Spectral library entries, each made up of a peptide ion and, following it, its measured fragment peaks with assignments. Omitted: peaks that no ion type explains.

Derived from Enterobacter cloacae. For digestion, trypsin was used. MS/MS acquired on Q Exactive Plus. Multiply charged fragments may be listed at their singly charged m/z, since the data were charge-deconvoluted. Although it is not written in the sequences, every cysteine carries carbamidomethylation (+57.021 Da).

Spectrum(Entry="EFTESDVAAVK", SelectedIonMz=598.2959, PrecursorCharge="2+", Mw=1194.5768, masses=[84.045, 84.082, 102.056, 120.081, 129.103, 130.087, 147.113, 203.103, 213.087, 231.096, 242.151, 246.182, 249.124, 259.109, 277.119, 286.140, 302.135, 317.219, 357.177, 360.156, 373.173, 388.257, 433.157, 487.325, 489.200, 602.352, 689.384, 800.415, 818.428, 901.464, 919.475, 1048.528], heights=[8, 6, 14, 30, 10, 11, 28, 17, 10, 5, 3, 19, 85, 27, 17, 3, 4, 26, 5, 27, 6, 25, 3, 22, 3, 20, 100, 14, 45, 10, 68, 4], ion=["imm. E-H2O", "imm. K-NH3", "a1", "imm. F", "y1-H2O", "y1-NH3", "y1", "internal TE-CO", "internal TE-H2O", "internal TE", "internal VAA", "y2", "a2", "b2-H2O", "b2", "internal DVA", "internal SDV", "y3", "internal DVAA", "b3-H2O", "internal SDVA", "y4", "internal TESD", "y5", "b4-H2O", "y6", "y7", "y8-H2O", "y8", "y9-H2O", "y9", "y10-H2O"])
Confidence: 99%

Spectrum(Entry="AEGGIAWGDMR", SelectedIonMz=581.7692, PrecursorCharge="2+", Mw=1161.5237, masses=[84.045, 86.097, 102.055, 159.093, 173.092, 175.119, 201.088, 306.160, 315.131, 478.205, 664.286, 735.324, 848.414, 962.455], heights=[11, 100, 11, 6, 15, 24, 10, 16, 6, 5, 15, 29, 9, 18], ion=["imm. E-H2O", "imm. L/I", "imm. E", "imm. W", "a2", "y1", "b2", "y2", "b4", "y4", "y5", "y6", "y7", "y9"])
Confidence: 99%

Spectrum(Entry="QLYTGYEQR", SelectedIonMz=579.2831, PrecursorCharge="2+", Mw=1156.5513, masses=[84.045, 86.097, 101.071, 102.056, 112.088, 136.076, 159.077, 175.120, 214.155, 224.140, 225.125, 242.150, 303.178, 432.221, 489.237, 595.284, 652.306, 736.331, 753.354, 898.405, 899.397, 916.417, 1029.500], heights=[13, 35, 14, 6, 4, 86, 4, 27, 39, 30, 5, 15, 28, 9, 5, 14, 64, 6, 73, 5, 5, 100, 8], ion=["imm. E-H2O", "imm. L/I", "a1", "imm. E", "imm. R-NH3", "imm. Y", "internal TG", "y1", "a2", "b2-H2O", "b2-NH3", "b2", "y2", "y3", "b4-NH3", "y4", "y5", "y6-NH3", "y6", "y7-H2O", "y7-NH3", "y7", "y8"])
Confidence: 99%

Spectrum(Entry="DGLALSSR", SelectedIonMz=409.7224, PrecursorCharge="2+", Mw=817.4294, masses=[60.045, 86.097, 88.040, 145.061, 157.134, 158.093, 173.056, 173.129, 175.119, 185.129, 201.124, 245.126, 258.145, 262.151, 268.130, 286.140, 332.157, 349.184, 357.176, 452.252, 462.268, 515.296, 516.282, 533.306, 646.387], heights=[2, 100, 3, 3, 5, 2, 7, 5, 9, 4, 3, 2, 6, 3, 2, 15, 3, 17, 3, 3, 34, 2, 2, 65, 3], ion=["imm. S", "imm. L/I", "a1", "a2", "internal LA-CO", "y1-NH3", "b2", "internal LS-CO", "y1", "internal LA", "internal LS", "y2-NH3", "a3", "y2", "b3-H2O", "b3", "y3-NH3", "y3", "b4", "b5-H2O", "y4", "y5-H2O", "y5-NH3", "y5", "y6"])
Confidence: 99%

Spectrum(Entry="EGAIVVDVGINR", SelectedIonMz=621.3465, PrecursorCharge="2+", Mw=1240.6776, masses=[129.103, 157.098, 169.061, 175.119, 187.072, 228.135, 240.098, 258.109, 285.157, 343.199, 353.183, 371.194, 442.270, 452.252, 459.267, 470.263, 558.336, 673.365, 772.433, 871.502, 984.590], heights=[7, 3, 6, 6, 11, 7, 6, 39, 4, 12, 14, 15, 6, 7, 19, 8, 43, 49, 94, 100, 18], ion=["internal VG-CO", "internal VG", "b2-H2O", "y1", "b2", "internal IN", "b3-H2O", "b3", "internal GIN", "a4", "b4-H2O", "b4", "a5", "b5-H2O", "y4", "b5", "y5", "y6", "y7", "y8", "y9"])
Confidence: 99%